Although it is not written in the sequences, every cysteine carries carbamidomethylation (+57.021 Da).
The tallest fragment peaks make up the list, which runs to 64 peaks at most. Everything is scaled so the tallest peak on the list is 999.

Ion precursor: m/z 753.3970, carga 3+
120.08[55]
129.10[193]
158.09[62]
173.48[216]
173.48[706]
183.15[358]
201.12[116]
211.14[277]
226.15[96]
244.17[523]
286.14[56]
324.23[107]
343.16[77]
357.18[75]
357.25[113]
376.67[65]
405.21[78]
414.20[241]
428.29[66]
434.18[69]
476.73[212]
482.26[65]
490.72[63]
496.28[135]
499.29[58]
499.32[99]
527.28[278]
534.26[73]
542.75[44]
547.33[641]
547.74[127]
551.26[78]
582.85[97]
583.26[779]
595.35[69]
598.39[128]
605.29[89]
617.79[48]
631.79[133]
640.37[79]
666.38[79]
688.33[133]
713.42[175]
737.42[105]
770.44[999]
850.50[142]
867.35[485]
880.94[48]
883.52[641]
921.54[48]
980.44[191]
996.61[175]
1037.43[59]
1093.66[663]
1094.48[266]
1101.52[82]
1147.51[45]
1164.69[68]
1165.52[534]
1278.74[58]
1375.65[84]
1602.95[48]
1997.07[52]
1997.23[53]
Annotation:
120.08 → imm(F)
129.10 → y1-18
183.15 → int PL-28
211.14 → int PL
226.15 → y2-18
244.17 → y2
286.14 → int LGD
324.23 → int PLL
343.16 → int DIN
357.18 → int DVAA
357.25 → y3
376.67 → b6(2+)
405.21 → b3
414.20 → int DINA
428.29 → y4
434.18 → b7(2+)
490.72 → b8(2+)
496.28 → int PLLGD
499.32 → y5
534.26 → b4
547.33 → y11(2+)
547.74 → b9(2+)
582.85 → y12(2+)
583.26 → b10(2+)
595.35 → int PLLGDV
598.39 → y6
605.29 → b5
631.79 → b11(2+)
688.33 → b12(2+)
713.42 → y7
770.44 → y8
867.35 → b7
883.52 → y9
980.44 → b8
996.61 → y10
1093.66 → y11
1094.48 → b9
1101.52 → b10-64
1147.51 → b10-18
1164.69 → y12
1165.52 → b10
1278.74 → y13
1375.65 → b12
Top candidate: KFEEAM[Oxidation]DINAPLLGDVAALPK 99%
Elemental formula: C101H164N24O32S | Error: +1.2 ppm | Backbone bonds with an ion: 17 of 20 | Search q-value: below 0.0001 | From protein: RanBD1 domain-containing protein (CHLRE_09g394450v5, A0A2K3DD98) | Neutral mass: 2257.169 Da | Order not shown by the fragments: K1-E3, P20-K21

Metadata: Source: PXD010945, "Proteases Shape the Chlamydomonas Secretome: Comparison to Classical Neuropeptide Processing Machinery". The sample analysed here came from Chlamydomonas reinhardtii. Experimental condition: material: soluble secretome of mating gametes; extract: SDS-PAGE gel slice, tryptic digest. The digest was prepared with trypsin. The instrument in this experiment was Orbitrap Fusion; ions were fragmented by HCD.